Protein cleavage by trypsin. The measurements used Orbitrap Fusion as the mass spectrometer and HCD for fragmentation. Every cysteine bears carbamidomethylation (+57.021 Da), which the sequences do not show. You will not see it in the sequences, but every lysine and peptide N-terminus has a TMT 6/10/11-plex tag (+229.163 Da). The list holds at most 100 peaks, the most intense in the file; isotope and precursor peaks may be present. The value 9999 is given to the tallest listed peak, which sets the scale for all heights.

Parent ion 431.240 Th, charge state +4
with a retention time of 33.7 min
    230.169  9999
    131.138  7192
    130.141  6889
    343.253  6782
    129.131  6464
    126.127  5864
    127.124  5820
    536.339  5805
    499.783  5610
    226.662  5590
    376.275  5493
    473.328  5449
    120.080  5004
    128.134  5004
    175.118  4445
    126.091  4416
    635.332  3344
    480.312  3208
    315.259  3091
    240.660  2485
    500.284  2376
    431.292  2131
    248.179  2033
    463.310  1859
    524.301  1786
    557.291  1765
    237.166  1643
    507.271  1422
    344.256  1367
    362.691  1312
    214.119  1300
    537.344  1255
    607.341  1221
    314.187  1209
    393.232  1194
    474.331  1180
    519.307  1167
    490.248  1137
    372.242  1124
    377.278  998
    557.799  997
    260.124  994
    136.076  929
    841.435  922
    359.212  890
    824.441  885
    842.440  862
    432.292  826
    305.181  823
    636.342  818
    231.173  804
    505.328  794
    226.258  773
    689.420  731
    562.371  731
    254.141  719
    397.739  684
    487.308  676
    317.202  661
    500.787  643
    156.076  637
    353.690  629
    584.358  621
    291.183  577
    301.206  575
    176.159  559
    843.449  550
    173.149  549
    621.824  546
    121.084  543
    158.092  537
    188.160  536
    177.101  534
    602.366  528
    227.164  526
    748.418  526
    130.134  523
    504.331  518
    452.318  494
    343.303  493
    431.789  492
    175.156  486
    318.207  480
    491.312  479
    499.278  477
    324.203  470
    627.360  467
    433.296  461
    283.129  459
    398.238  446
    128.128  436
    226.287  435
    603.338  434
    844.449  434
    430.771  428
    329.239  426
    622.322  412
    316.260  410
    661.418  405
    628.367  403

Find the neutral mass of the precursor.
Result 1720.931 Da; calc: (m/z − 1.00728) × 4.

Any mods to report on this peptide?
Yes. To report: deamidation on N4.

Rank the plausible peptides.
IHEN(deam)GFFKDR
Match confidence: 99%

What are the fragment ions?
175.118: y(1) +R | 324.203: y(3)^2 +KD | 397.739: y(4)^2 +F | 499.783: y(6)^2 +GF | 557.291: y(7)^2 +N(deam) | 343.253: b(1) +I | 480.312: b(2) +H | 240.660: b(2)^2 | 305.181: b(3)^2 +E | 362.691: b(4)^2 +N(deam) | 158.092: y(1)-NH3 | 353.690: b(4)-H2O^2 | 315.259: a(1) | 452.318: a(2) | 120.080: imm(F) | 230.169: whole tag | 126.127: tag reporter | 127.124: tag reporter | 128.128: tag reporter | 128.134: tag reporter | 129.131: tag reporter | 130.134: tag reporter | 130.141: tag reporter | 131.138: tag reporter | 121.084: imm(F) M+1 | 231.173: whole tag M+1 | 316.260: a(1) M+1 | 344.256: b(1) M+1 | 398.238: y(4)^2 M+1 | 500.284: y(6)^2 M+1 | 500.787: y(6)^2 M+2

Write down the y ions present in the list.
y1, y3, y4, y6 and y7.

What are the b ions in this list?
b1, b2, b3 and b4.

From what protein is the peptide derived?
tRNA N(3)-cytidine methyltransferase METTL2A (METTL2A, Q96IZ6), residues 84 to 93 (shared; other genes: 1).